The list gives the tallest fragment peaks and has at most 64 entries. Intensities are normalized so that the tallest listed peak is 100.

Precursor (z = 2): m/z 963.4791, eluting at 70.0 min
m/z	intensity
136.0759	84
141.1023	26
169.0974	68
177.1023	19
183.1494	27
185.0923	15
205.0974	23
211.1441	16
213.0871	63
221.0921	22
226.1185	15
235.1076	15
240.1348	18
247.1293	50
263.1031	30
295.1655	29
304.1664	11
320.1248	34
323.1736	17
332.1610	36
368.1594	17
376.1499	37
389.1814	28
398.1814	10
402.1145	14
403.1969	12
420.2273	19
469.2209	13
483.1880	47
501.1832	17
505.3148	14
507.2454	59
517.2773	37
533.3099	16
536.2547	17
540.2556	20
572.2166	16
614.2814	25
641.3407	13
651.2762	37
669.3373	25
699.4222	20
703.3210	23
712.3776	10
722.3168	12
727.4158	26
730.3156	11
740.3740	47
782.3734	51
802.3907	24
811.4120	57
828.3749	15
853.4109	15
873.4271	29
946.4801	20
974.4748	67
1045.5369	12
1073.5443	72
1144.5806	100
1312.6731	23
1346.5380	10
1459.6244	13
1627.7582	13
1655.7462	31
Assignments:
247.1293  y2 +DL
614.2814  y5 +YGF
782.3734  y7 +PA
853.4109  y8 +A
669.3373  b6
740.3740  b7 +A
811.4120  b8 +A
974.4748  b9 +Y
1073.5443  b10 +V
1144.5806  b11 +A
1312.6731  b13 +PA
641.3407  a6
712.3776  a7
946.4801  a9
240.1348  int APA
320.1248  int GFD
332.1610  int PAY
368.1594  int YGF
389.1814  int PAYG
398.1814  int PYH
403.1969  int APAY
469.2209  int PYHA
483.1880  int YGFD
536.2547  int PAYGF
540.2556  int PYHAA
651.2762  int PAYGFD
703.3210  int PYHAAY
136.0759  imm Y
First choice: SALPYHAAYVAPAYGFDL, 0.90
Calculated monoisotopic mass: 1924.9359 Da
Precursor mass error: +4.0 ppm
Source protein: Uncharacterized protein (HERILL_LOCUS4050, A0A7R8UHV2)
Residues: 54-71
Organism: Hermetia illucens
Measured neutral mass: 1924.944 Da

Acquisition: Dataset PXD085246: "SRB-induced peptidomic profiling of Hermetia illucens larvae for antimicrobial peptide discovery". Sample species: Hermetia illucens. Experimental condition: material: whole larvae; time: fifth-instar larvae, 24 h after challenge; treatment: untreated control; extract: 8 M urea lysate, ultrafiltration filtrate (peptides). Prep note: protease digestion skipped. MS instrument: Q Exactive HF-X | fragmentation: HCD.